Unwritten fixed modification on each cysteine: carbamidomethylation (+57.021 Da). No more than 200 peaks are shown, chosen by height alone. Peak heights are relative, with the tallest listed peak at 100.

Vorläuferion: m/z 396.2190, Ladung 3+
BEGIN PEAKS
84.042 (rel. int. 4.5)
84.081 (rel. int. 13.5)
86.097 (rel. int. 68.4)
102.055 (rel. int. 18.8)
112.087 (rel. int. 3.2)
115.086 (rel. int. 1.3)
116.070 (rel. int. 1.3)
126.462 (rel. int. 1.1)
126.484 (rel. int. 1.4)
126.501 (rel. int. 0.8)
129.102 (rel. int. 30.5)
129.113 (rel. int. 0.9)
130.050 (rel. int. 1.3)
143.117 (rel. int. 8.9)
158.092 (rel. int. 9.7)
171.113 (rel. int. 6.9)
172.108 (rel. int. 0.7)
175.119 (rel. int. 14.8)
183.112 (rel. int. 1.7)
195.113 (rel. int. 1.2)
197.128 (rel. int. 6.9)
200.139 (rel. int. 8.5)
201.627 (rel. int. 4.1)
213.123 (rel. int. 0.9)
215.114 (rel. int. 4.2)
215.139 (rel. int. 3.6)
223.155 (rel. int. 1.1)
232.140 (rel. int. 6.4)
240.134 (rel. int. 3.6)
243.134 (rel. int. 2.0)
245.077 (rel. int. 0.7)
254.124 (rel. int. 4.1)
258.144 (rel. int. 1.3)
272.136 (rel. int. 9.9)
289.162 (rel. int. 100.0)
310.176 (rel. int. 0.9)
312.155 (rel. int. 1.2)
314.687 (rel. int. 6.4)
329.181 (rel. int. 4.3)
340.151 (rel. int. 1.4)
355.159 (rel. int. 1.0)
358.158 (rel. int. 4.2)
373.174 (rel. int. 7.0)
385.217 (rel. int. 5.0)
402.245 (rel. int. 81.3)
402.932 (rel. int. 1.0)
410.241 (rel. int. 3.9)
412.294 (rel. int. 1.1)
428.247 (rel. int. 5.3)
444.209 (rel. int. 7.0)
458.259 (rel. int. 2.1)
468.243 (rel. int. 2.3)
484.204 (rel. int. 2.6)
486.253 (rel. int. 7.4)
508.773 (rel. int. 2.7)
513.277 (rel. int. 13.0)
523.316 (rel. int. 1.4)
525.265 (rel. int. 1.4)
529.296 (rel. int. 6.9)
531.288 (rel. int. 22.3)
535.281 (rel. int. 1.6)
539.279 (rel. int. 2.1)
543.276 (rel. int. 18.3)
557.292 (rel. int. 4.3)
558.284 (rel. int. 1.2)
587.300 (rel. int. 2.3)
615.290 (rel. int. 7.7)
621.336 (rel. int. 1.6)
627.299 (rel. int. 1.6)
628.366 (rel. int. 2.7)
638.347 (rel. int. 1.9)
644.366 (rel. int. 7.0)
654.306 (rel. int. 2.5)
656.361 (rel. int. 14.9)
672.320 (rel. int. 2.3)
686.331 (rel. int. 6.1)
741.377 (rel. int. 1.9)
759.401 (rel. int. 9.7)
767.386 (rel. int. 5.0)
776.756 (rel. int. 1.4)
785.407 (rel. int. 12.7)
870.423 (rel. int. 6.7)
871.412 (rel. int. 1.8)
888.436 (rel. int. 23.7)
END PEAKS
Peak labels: 175.119 = y1 +R | 232.140 = y2 +G | 289.162 = y3 +G | 402.245 = y4 +I | 201.627 = y4(2+) | 531.288 = y5 +E | 644.366 = y6 +L | 759.401 = y7 +D | 888.436 = y8 +E | 508.773 = y9(2+) +K | 171.113 = b2 +VA | 428.247 = b4 +KE | 543.276 = b5 +D | 656.361 = b6 +L | 785.407 = b7 +E | 158.092 = y1-NH3 | 215.114 = y2-NH3 | 272.136 = y3-NH3 | 385.217 = y4-NH3 | 513.277 = y5-H2O | 870.423 = y8-H2O | 871.412 = y8-NH3 | 535.281 = y10-H2O(2+) | 410.241 = b4-H2O | 525.265 = b5-H2O | 638.347 = b6-H2O | 767.386 = b7-H2O | 143.117 = a2 | 628.366 = a6 | 200.139 = AK internal | 215.139 = LE-CO internal | 240.134 = KE-H2O internal | 243.134 = LE internal | 245.077 = ED internal | 258.144 = KE internal | 329.181 = AKE internal | 340.151 = EDL-H2O internal | 355.159 = KED-H2O internal | 358.158 = EDL internal | 373.174 = KED internal | 444.209 = AKED internal | 486.253 = KEDL internal | 84.081 = immonium K-NH3 | 86.097 = immonium L/I | 102.055 = immonium E | 112.087 = immonium R-NH3 | 129.113 = immonium R
Proposed sequence: VAKEDLEIGGR
Confidence: very strong
Close rivals: none close
Mods: none | Calculated mass: 1185.6354 Da | Error: -0.2 ppm | Intensity explained: 82% | Bonds covered: 9 of 10 | Species: Sordaria macrospora | Measured neutral mass: 1185.635 Da | Stretches of unproven order: V1-A2

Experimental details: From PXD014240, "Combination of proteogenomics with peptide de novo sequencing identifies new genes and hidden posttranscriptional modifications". The biological material was derived from Sordaria macrospora. Sample conditions: strain: R19027 (wild type); genotype: wild type; genome: PRJNA391581; material: mycelium; time: 7 days; medium: BMM liquid medium; method: trypsin digestion, pH 8. Enzymatic digestion was performed using trypsin.